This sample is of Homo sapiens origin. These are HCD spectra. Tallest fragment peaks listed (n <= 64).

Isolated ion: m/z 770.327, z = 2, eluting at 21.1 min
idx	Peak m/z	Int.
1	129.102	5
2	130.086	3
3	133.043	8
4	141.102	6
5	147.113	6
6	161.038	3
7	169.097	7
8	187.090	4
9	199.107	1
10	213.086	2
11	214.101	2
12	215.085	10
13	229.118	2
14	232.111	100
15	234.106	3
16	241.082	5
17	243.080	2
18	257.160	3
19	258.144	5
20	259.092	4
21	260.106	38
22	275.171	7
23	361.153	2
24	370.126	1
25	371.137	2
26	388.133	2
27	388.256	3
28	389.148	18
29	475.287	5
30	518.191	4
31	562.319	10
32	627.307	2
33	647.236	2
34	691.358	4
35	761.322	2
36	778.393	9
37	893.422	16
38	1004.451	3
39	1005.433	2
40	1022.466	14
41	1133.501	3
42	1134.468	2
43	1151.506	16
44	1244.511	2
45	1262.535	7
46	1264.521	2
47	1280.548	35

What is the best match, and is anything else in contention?
1) C[Carbamidomethyl]VEEEDSESSLQK | 99%

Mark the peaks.
| m/z | ion |
|---|---|
| 232.111 | a2 |
| 260.106 | b2 |
| 1280.548 | y11 |
| 389.148 | b3 |
| 1151.506 | y10 |
| 893.422 | y8 |
| 1022.466 | y9 |
| 562.319 | y5 |
| 778.393 | y7 |
| 133.043 | a1 |
| 275.171 | y2 |
| 1262.535 | y11-H2O |
| 147.113 | y1 |
| 475.287 | y4 |
| 241.082 | internal-EE-H2O |
| 258.144 | y2-NH3 |
| 129.102 | y1-H2O |
| 259.092 | internal-EE |
| 518.191 | b4 |
| 691.358 | y6 |
| 257.160 | y2-H2O |
| 388.256 | y3 |
| 1133.501 | y10-H2O |
| 1004.451 | y9-H2O |
| 130.086 | y1-NH3 |
| 761.322 | precursor-H2O^2 |
| 371.137 | b3-H2O |
| 229.118 | internal-VE |
| 1005.433 | y9-NH3 |
| 388.133 | internal-EEE |
| 647.236 | b5 |
| 361.153 | a3 |
| 370.126 | internal-EEE-H2O |